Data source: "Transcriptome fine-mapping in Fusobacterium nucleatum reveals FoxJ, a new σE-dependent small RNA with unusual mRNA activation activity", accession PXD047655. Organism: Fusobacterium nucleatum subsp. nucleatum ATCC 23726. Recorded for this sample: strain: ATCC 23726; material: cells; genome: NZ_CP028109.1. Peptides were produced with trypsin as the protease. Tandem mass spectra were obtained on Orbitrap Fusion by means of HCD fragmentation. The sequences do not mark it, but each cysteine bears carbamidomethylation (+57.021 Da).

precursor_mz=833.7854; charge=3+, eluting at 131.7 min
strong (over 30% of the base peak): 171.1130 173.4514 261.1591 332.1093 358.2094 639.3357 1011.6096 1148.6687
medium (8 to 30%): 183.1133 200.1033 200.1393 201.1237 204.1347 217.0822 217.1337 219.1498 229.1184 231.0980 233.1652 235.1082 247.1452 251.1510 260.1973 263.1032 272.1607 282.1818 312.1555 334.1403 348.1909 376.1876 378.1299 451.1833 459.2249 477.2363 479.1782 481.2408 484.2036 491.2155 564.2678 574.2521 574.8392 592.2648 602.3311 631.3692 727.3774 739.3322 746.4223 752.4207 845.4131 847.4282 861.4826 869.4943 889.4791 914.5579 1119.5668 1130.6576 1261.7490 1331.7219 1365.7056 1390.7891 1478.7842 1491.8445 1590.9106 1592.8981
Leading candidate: AVTDDFLFVTEIHPALVEEILK - confident, 99%
Modified residues: none
Calculated mass: 2498.3308 Da
Error: +1.4 ppm
Share of listed intensity explained: 48%
Source protein: peptidylprolyl isomerase (HMPREF0397_1431, D5RDZ6)
Location: 117-138
Taxon: Fusobacterium nucleatum
Observed mass: 2498.334 Da
Peaks accounted for: y2 260.1973, y5 631.3692, y8 914.5579, y9 1011.6096, y10 1148.6687, y10++ 574.8392, y11 1261.7490, y12 1390.7891, y13 1491.8445, y13++ 746.4223, y14 1590.9106, y15++ 869.4943, b2 171.1130, b3 272.1607, y10-H2O 1130.6576, b5-H2O 484.2036, int PAL 282.1818, int TDD 332.1093, int FVT 348.1909, int DFL 376.1876, int DDF 378.1299, int FVTE 477.2363, int TDDF 479.1782, int TEIH 481.2408, int DDFL 491.2155, int PALVEE 639.3357